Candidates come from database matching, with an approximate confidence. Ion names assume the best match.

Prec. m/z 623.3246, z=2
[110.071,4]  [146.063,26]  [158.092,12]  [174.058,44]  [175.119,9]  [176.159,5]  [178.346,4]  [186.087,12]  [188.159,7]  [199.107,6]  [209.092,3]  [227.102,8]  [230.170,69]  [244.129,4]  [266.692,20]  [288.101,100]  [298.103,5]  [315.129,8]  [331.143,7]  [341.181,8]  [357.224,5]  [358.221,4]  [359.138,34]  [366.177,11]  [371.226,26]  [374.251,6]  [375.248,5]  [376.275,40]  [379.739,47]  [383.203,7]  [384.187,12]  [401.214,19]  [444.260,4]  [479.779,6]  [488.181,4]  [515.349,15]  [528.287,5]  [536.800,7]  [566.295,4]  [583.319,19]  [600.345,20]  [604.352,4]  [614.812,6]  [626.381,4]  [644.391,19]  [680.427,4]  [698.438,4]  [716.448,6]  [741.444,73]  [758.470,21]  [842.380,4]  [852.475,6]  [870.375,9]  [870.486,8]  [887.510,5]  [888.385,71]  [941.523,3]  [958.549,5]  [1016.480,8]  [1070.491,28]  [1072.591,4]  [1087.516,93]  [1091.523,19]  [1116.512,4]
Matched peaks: 376.275 y1 +K(+229.16) | 758.470 y4 +PER | 379.739 y4²⁺ | 887.510 y5 +E | 444.260 y5²⁺ | 958.549 y6 +A | 479.779 y6²⁺ | 1072.591 y7 +N | 536.800 y7²⁺ | 174.058 b1 +(+42.01)-M | 288.101 b2 +N | 359.138 b3 +A | 488.181 b4 +E | 870.375 b7 +PER | 515.349 y2-NH3 | 644.391 y3-NH3 | 741.444 y4-NH3 | 371.226 y4-NH3²⁺ | 870.486 y5-NH3 | 941.523 y6-NH3 | 528.287 y7-NH3²⁺ | 146.063 a1 | 331.143 a3 | 842.380 a7 | 614.812 p-NH3²⁺ | 158.092 int NA-CO | 186.087 int NA | 199.107 int EP-CO | 209.092 int EP-H2O | 227.102 int EP | 315.129 int NAE | 383.203 int PER | 230.170 intact tag
Proposed sequence: (+42.01)-MNAEPERK(+229.16)
Reliability: secure
Monoisotopic mass: 1244.6386 Da
Matched intensity: 61%
Bond coverage: 5 of 7
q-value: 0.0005
Organism: Homo sapiens
Order taken from the database: P5-R7

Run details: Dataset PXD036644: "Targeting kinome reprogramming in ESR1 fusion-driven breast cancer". The study's record names Homo sapiens and Mus musculus. Recorded for this sample: material: patient-derived xenograft tumor; clinical group: ER-positive breast cancer; fraction: 05. Digestion: trypsin. MS instrument: LTQ Orbitrap | fragmentation: HCD.